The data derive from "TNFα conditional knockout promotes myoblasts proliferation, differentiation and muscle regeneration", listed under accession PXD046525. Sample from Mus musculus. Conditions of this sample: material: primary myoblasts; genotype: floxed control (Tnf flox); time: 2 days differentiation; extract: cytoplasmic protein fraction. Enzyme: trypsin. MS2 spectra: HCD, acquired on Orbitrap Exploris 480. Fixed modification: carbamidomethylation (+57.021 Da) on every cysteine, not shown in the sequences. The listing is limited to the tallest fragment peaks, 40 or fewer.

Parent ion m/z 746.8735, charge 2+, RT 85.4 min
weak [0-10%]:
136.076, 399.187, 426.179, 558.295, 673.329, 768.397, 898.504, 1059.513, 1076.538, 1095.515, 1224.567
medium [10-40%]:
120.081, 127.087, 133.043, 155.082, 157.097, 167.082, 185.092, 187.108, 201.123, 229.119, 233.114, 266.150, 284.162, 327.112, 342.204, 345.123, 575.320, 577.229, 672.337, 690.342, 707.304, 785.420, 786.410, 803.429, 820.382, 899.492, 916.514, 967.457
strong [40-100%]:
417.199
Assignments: y2 233.114; y4 417.199; y5 577.229; b2 229.119; b3 342.204; b6 690.342; b7 803.429; b8 916.514; b9 1076.538; y4-H2O 399.187; b6-H2O 672.337; b7-H2O 785.420; b7-NH3 786.410; b8-H2O 898.504; b8-NH3 899.492; b9-NH3 1059.513; a2 201.123; PS-CO internal 157.097; PS-H2O internal 167.082; PS internal 185.092; SV internal 187.108; PSV-H2O internal 266.150; PSV internal 284.162; CPS-H2O internal 327.112; CPS internal 345.123; Imm-F 120.081; Imm-C(cam) 133.043
Peptide: EVIFNSLLCPSVD [confident]
Modified residues: only the fixed ones
Molecular formula: C66H105N15O22S
Theoretical neutral mass: 1491.7279 Da
Explained intensity: 80%
Backbone bonds with an ion: 7 of 12
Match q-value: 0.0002
Source protein: Alpha-2-macroglobulin (A2M, Q7SIH1)
Location: 914-926
Measured neutral mass: 1491.732 Da
Peptide ends: one end was not made by the enzyme
Order not fixed by the main ion series: E1-V2, F4-S6, P10-S11, V12-D13